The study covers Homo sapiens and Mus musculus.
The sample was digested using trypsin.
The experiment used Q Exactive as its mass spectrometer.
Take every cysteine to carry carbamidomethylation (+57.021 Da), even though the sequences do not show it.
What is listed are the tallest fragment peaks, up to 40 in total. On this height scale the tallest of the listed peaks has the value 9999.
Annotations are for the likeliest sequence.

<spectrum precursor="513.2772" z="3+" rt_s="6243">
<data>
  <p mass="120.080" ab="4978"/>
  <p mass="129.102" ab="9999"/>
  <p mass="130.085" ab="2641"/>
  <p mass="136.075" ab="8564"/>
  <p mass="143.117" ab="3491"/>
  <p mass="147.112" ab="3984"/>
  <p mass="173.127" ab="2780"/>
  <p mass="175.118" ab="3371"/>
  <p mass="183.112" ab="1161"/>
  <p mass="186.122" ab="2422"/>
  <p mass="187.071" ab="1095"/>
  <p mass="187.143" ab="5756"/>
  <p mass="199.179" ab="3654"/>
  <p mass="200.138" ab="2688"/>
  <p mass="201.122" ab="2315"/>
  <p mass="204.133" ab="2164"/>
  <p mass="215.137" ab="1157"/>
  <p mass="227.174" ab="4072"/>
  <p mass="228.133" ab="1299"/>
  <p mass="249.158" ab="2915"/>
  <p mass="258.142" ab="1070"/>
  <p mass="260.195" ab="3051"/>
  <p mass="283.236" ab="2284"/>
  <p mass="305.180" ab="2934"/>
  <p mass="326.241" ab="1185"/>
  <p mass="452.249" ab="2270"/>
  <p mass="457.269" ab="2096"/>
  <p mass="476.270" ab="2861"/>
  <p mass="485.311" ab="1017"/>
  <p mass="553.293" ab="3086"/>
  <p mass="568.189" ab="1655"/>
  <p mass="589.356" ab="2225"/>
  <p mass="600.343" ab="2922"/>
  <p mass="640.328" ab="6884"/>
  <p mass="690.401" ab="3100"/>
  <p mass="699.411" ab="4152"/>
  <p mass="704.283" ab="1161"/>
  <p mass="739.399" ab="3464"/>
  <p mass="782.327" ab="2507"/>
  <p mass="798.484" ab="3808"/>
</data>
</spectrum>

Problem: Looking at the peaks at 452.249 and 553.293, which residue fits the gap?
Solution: Spacing 101.044 -> threonine (T), residue mass 101.048.

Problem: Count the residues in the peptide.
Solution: A total of 15 residues.

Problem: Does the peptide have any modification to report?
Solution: None to report.

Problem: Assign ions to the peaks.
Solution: {"y1": 147.112, "y2": 204.133, "y3": 305.180, "y4": 452.249, "y5": 553.293, "y6": 640.328, "y7": 739.399, "b2": 186.122, "b5": 485.311, "y1-H2O": 129.102, "y1-NH3": 130.085, "F immonium": 120.080}

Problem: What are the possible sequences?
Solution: GKLSVQGEVSTFTGK (99%)

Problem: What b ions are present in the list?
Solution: b2 and b5.

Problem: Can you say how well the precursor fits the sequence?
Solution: m/z (calc) = 513.2789; error = -3.2 ppm.